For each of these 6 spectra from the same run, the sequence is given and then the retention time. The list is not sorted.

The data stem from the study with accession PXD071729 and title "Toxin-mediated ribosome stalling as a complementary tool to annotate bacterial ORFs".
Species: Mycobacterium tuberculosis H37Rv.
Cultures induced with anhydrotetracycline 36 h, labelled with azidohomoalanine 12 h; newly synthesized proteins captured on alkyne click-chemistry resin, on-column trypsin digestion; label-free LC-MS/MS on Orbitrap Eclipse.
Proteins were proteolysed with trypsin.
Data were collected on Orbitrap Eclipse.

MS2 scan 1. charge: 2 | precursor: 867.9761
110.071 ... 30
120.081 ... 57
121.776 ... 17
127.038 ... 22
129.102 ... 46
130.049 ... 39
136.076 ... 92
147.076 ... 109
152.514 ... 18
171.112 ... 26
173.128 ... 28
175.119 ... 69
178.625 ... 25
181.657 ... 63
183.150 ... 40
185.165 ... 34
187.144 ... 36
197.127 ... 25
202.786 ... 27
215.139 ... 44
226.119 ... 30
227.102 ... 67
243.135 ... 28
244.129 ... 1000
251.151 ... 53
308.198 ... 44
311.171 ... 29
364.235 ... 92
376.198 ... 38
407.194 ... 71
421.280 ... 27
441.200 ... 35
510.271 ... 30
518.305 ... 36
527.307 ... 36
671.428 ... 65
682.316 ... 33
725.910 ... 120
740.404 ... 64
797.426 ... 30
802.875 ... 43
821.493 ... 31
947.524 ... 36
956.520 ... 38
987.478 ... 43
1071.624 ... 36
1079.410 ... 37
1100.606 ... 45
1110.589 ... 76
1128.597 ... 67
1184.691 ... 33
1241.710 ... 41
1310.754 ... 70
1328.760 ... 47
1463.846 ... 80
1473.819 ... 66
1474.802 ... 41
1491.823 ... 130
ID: LHLPPLPTTTIGSYPQ
Est. probability: 99%
Ion assignments:
* 147.076 = y1
* 244.129 = y2
* 407.194 = y3
* 251.151 = b2
* 364.235 = b3
* 671.428 = b6
* 1071.624 = b10
* 1328.760 = b13
* 1491.823 = b14
* 130.049 = y1-NH3
* 226.119 = y2-H2O
* 227.102 = y2-NH3
* 527.307 = b10-H2O²⁺
* 1310.754 = b13-H2O
* 1473.819 = b14-H2O
* 171.112 = internal-IG
* 187.144 = internal-TI-CO
* 197.127 = internal-TI-H2O
* 215.139 = internal-TI
* 308.198 = internal-LPP
* 421.280 = internal-LPPL
* 110.071 = Imm-H
* 136.076 = Imm-Y
tR = 98.0 min

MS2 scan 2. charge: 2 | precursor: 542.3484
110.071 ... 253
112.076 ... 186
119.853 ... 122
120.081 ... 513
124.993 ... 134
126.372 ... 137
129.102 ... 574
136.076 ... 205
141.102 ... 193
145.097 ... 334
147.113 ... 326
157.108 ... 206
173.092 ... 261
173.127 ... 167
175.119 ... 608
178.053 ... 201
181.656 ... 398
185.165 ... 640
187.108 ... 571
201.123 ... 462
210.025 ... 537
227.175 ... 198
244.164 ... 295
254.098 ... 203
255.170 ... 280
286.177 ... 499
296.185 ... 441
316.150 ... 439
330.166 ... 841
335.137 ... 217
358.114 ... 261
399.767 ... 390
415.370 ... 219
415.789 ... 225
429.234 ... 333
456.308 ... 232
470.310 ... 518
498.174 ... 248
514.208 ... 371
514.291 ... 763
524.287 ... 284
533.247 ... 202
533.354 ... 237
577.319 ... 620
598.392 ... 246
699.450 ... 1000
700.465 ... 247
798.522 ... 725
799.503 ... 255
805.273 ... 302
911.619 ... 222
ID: TALVTKPVVR
Est. probability: 99%
Ion assignments:
* 175.119 = y1
* 470.310 = y4
* 699.450 = y6
* 798.522 = y7
* 399.767 = y7²⁺
* 911.619 = y8
* 456.308 = y8²⁺
* 173.092 = b2
* 286.177 = b3
* 157.108 = y1-H2O
* 145.097 = a2
tR = 44.2 min

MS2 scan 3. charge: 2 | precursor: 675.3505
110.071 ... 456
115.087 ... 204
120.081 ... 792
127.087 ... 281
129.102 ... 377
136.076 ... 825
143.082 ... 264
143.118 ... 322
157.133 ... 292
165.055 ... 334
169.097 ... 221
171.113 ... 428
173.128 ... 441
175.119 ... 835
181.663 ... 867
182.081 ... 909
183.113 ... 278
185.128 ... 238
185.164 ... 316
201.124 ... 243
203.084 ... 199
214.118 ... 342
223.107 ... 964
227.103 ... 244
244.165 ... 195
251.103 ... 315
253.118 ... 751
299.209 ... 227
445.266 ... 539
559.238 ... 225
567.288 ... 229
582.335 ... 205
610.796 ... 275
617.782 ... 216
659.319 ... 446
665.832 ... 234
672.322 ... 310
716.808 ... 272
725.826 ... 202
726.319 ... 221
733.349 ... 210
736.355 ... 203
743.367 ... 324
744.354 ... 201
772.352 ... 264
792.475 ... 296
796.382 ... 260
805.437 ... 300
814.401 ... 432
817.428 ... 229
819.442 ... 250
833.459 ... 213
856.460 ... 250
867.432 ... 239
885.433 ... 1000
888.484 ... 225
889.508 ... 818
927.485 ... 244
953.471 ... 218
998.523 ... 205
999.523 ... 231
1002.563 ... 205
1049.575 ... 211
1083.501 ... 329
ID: AAAIDAETAAIVAY
Est. probability: 99%
Ion assignments:
* 182.081 = y1
* 253.118 = y2
* 143.082 = b2
* 214.118 = b3
* 743.367 = b8
* 814.401 = b9
* 885.433 = b10
* 998.523 = b11
* 796.382 = b9-H2O
* 867.432 = b10-H2O
* 115.087 = a2
* 136.076 = Imm-Y
* 999.523 = b11 isotope
tR = 90.3 min

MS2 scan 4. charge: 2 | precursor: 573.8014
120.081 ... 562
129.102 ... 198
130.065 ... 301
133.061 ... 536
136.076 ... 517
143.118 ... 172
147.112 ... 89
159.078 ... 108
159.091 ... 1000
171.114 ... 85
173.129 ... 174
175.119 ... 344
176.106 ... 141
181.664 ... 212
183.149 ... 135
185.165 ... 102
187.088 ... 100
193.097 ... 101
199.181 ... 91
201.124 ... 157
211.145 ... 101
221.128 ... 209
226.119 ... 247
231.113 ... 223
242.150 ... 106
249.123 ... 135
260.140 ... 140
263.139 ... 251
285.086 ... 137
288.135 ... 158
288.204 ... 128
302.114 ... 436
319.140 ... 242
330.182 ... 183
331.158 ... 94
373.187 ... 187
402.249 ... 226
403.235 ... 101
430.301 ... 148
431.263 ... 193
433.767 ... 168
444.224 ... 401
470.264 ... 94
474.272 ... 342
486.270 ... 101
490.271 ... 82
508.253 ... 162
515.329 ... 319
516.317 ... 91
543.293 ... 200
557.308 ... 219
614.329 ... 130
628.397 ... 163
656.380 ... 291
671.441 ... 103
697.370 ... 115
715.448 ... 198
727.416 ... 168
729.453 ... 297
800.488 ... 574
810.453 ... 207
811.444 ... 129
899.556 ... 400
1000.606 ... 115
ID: LPQFAVATWN
Est. probability: 99%
Ion assignments:
* 133.061 = y1
* 319.140 = y2
* 211.145 = b2
* 486.270 = b4
* 557.308 = b5
* 656.380 = b6
* 727.416 = b7
* 302.114 = y2-NH3
* 810.453 = b8-H2O
* 811.444 = b8-NH3
* 183.149 = a2
* 242.150 = internal-AVA
* 373.187 = internal-PQF
* 444.224 = internal-PQFA
* 543.293 = internal-PQFAV
* 614.329 = internal-PQFAVA
* 120.081 = Imm-F
* 159.091 = Imm-W
tR = 98.5 min

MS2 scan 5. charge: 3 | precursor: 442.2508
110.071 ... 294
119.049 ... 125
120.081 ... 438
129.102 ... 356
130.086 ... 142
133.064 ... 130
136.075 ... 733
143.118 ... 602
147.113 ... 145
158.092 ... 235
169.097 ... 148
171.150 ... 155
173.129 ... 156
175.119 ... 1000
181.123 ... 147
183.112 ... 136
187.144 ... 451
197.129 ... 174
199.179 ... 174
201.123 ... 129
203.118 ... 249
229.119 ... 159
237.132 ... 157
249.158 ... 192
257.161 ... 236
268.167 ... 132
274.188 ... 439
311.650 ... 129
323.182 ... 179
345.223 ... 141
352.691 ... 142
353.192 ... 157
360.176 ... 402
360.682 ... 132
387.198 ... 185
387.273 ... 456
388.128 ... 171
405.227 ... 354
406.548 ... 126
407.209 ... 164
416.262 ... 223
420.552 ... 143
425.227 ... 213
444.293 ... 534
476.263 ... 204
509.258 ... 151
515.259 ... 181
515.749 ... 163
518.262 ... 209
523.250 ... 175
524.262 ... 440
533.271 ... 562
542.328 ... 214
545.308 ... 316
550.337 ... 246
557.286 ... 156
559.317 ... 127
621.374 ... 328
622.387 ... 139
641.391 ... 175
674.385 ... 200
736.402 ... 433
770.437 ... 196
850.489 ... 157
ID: PAVHALDAYLVR
Est. probability: 99%
Ion assignments:
* 175.119 = y1
* 274.188 = y2
* 387.273 = y3
* 550.337 = y4
* 621.374 = y5
* 736.402 = y6
* 169.097 = b2
* 268.167 = b3
* 405.227 = b4
* 203.118 = b4²⁺
* 476.263 = b5
* 352.691 = b7²⁺
* 158.092 = y1-NH3
* 257.161 = y2-NH3
* 110.071 = Imm-H
* 136.075 = Imm-Y
tR = 76.6 min

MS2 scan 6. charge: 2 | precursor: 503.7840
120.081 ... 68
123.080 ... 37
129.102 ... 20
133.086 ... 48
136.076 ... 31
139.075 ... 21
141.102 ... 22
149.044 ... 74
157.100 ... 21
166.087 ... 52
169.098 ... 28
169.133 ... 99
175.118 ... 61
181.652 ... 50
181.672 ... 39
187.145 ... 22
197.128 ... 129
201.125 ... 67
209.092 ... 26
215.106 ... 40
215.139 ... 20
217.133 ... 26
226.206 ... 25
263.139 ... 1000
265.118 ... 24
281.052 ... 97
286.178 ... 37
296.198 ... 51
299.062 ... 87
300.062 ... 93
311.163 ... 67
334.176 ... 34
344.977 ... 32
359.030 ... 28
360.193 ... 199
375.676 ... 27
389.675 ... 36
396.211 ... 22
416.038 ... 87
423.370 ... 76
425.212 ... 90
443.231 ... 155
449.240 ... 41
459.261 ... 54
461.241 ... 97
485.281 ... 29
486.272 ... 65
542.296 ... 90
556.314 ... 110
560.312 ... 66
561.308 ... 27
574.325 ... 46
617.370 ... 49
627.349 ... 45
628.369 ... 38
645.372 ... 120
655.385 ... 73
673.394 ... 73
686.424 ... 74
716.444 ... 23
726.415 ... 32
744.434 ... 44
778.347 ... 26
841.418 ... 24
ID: VPVYTIAPF
Est. probability: 99%
Ion assignments:
* 166.087 = y1
* 263.139 = y2
* 334.176 = y3
* 197.128 = b2
* 296.198 = b3
* 459.261 = b4
* 560.312 = b5
* 673.394 = b6
* 744.434 = b7
* 542.296 = b5-H2O
* 655.385 = b6-H2O
* 726.415 = b7-H2O
* 169.133 = a2
* 141.102 = internal-AP-CO
* 169.098 = internal-AP
* 187.145 = internal-TI-CO
* 215.139 = internal-TI
* 265.118 = internal-YT
* 286.178 = internal-TIA
* 360.193 = internal-PVY
* 449.240 = internal-YTIA
* 461.241 = internal-PVYT
* 574.325 = internal-PVYTI
* 120.081 = Imm-F
* 136.076 = Imm-Y
tR = 102.4 min